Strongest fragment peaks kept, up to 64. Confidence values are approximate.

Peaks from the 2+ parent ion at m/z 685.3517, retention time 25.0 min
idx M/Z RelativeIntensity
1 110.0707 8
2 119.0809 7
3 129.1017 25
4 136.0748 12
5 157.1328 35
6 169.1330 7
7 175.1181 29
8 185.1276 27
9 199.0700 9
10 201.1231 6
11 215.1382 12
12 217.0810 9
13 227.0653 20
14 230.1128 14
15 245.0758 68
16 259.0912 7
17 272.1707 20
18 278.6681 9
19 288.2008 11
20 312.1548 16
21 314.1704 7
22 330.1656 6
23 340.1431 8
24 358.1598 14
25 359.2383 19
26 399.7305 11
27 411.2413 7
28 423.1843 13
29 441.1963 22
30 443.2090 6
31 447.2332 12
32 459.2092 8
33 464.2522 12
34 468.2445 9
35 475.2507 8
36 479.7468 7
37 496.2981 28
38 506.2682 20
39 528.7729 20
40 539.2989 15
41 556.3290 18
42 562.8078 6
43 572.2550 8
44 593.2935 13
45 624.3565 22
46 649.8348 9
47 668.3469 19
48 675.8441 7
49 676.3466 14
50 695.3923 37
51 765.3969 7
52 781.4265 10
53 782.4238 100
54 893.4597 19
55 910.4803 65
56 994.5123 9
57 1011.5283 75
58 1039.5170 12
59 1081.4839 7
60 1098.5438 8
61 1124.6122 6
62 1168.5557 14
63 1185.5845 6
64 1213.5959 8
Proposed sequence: ALEEELEQRPR [near certain, 99%]
Elemental formula: C57H96N18O21 | Explained intensity: 29% | Bonds covered: 8 of 10 | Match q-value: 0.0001 | Species: Homo sapiens | Observed mass: 1368.689 Da
Annotated peaks:
y1 175.1181
y2 272.1707
y4 556.3290
y6++ 399.7305
y7++ 464.2522
y8++ 528.7729
y9 1185.5845
y9++ 593.2935
y10++ 649.8348
b2 185.1276
b3 314.1704
b4 443.2090
b5 572.2550
b9 1098.5438
y3-NH3 411.2413
y4-NH3 539.2989
y5-NH3 668.3469
y6-NH3 781.4265
y8-NH3 1039.5170
y9-NH3 1168.5557
a2 157.1328
precursor-H2O++ 676.3466

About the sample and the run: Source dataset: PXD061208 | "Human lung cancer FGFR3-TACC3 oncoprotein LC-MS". The biological material was derived from Homo sapiens. Experimental condition: strain: A549; material: cell lysate immunoprecipitate; genotype: FGFR3 overexpression; extract: anti-FLAG immunoprecipitation. Proteins were cut into peptides with trypsin. Instrument: Orbitrap Exploris 480, HCD.